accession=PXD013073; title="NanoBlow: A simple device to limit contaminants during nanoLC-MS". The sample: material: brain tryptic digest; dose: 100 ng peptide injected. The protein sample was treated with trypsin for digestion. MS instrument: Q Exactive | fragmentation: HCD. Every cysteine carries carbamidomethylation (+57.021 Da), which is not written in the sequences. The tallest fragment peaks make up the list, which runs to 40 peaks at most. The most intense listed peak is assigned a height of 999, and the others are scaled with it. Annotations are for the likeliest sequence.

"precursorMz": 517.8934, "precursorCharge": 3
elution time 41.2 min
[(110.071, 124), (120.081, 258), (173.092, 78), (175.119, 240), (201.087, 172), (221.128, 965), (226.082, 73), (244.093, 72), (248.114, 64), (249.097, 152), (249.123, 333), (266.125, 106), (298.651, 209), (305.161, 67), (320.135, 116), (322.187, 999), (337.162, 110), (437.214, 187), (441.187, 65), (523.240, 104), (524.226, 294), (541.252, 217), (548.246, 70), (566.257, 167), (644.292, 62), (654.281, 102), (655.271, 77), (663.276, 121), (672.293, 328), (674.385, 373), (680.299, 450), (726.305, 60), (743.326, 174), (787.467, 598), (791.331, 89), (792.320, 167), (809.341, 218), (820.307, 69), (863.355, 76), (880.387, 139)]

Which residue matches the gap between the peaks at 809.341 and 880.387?
The step is 71.046; alanine (A) has residue mass 71.037 and matches it.

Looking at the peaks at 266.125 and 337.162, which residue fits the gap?
Gap of 71.037 observed, consistent with residue mass 71.037 for alanine (A).

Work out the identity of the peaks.
175.119: y1 +R; 322.187: y2 +F; 437.214: y3 +D; 566.257: y4 +E; 680.299: y5 +N; 809.341: y6 +E; 880.387: y7 +A; 266.125: b2 +QH; 337.162: b3 +A; 541.252: b5 +FG; 672.293: b6 +M; 743.326: b7 +A; 305.161: y2-NH3; 548.246: y4-H2O; 663.276: y5-NH3; 791.331: y6-H2O; 792.320: y6-NH3; 863.355: y7-NH3; 248.114: b2-H2O; 249.097: b2-NH3; 320.135: b3-NH3; 523.240: b5-H2O; 524.226: b5-NH3; 654.281: b6-H2O; 655.271: b6-NH3; 726.305: b7-NH3; 173.092: int AE-CO; 201.087: int AE; 226.082: int EN-H2O; 244.093: int EN; 110.071: imm H; 120.081: imm F

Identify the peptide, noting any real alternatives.
#1 QHAFGMAENEDFR (prob. 99%)

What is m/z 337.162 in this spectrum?
For m/z 337.162, the assignment is b3: the first 3 residues (QHA), charge 1+.

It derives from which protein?
Synapsin-2 (Syn2, Q64332), residues 188 to 200.

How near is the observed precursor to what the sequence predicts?
Compared with the calculated m/z (517.8930), the error amounts to +0.7 ppm.